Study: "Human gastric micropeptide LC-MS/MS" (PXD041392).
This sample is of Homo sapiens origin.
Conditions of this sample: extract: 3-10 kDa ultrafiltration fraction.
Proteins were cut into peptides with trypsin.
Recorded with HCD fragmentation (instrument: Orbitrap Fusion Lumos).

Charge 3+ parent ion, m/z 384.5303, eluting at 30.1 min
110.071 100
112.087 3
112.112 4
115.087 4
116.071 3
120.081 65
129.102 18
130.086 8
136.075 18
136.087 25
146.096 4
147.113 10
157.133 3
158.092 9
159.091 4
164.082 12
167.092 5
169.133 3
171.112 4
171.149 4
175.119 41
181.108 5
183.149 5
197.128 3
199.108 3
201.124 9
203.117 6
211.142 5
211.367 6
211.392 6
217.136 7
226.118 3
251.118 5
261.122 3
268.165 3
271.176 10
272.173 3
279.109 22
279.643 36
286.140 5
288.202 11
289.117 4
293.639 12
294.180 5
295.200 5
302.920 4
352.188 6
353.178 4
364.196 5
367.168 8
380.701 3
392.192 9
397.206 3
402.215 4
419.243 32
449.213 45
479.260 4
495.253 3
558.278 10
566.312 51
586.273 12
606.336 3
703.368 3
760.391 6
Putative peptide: (+26)-HDLGHFMLR
Probability correct: 80%
Next best: none of these (20%)
Precursor neutral mass: 1150.569 Da
Fragment assignments: 110.071: Imm-H, 112.087: Imm-R-NH3, 120.081: Imm-F, 136.087: a1, 158.092: y1-NH3, 164.082: b1, 171.112: int. LG, 175.119: y1, 271.176: y2-NH3, 279.109: b2, 286.140: int. DLG, 288.202: y2, 293.639: b5++, 352.188: y5++, 364.196: a3, 380.701: y6++, 392.192: b3, 402.215: y3-NH3, 419.243: y3, 449.213: b4, 558.278: a5, 566.312: y4, 586.273: b5, 703.368: y5, 760.391: y6